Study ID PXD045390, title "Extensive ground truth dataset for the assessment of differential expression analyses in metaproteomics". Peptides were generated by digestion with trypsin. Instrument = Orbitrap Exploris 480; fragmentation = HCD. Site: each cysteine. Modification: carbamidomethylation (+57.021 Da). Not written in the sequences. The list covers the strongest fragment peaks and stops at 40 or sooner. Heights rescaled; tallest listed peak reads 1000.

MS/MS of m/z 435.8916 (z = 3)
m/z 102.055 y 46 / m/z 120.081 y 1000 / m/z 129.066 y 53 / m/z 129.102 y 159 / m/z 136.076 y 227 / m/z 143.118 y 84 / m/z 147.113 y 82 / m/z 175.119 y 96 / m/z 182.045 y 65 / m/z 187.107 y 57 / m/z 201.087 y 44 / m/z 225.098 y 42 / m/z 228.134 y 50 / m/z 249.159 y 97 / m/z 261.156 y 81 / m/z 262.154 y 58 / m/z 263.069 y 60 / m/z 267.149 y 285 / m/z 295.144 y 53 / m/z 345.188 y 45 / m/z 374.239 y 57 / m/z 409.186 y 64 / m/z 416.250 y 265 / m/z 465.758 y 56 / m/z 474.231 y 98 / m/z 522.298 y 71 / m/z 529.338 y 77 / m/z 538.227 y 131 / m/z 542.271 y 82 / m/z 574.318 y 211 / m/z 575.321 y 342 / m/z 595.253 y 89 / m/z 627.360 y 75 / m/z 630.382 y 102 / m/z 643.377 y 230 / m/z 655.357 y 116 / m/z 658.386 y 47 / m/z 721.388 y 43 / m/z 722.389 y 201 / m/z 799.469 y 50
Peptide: ISHFGLLEM[+15.9949]SR
Confidence in the match: high
Formula: C57H92N16O17S
Precursor error: -1.3 ppm
Intensity explained: 36%
Backbone bonds with an ion: 6 of 10
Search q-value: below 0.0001
Order not fixed by the main ion series: I1-G5
Labelled peaks:
m/z 102.055 y 46 ion imm. E / m/z 120.081 y 1000 ion imm. F / m/z 129.066 y 53 ion unknown / m/z 129.102 y 159 ion unknown / m/z 136.076 y 227 ion unknown / m/z 143.118 y 84 ion unknown / m/z 147.113 y 82 ion unknown / m/z 175.119 y 96 ion y1 / m/z 182.045 y 65 ion unknown / m/z 187.107 y 57 ion unknown / m/z 201.087 y 44 ion unknown / m/z 225.098 y 42 ion unknown / m/z 228.134 y 50 ion unknown / m/z 249.159 y 97 ion unknown / m/z 261.156 y 81 ion unknown / m/z 262.154 y 58 ion y2 / m/z 263.069 y 60 ion unknown / m/z 267.149 y 285 ion unknown / m/z 295.144 y 53 ion unknown / m/z 345.188 y 45 ion y3-CH4SO / m/z 374.239 y 57 ion unknown / m/z 409.186 y 64 ion y3 / m/z 416.250 y 265 ion unknown / m/z 465.758 y 56 ion unknown / m/z 474.231 y 98 ion y4-CH4SO / m/z 522.298 y 71 ion unknown / m/z 529.338 y 77 ion unknown / m/z 538.227 y 131 ion y4 / m/z 542.271 y 82 ion b5 / m/z 574.318 y 211 ion unknown / m/z 575.321 y 342 ion unknown / m/z 595.253 y 89 ion unknown / m/z 627.360 y 75 ion a6 / m/z 630.382 y 102 ion unknown / m/z 643.377 y 230 ion unknown / m/z 655.357 y 116 ion b6 / m/z 658.386 y 47 ion unknown / m/z 721.388 y 43 ion unknown / m/z 722.389 y 201 ion unknown / m/z 799.469 y 50 ion unknown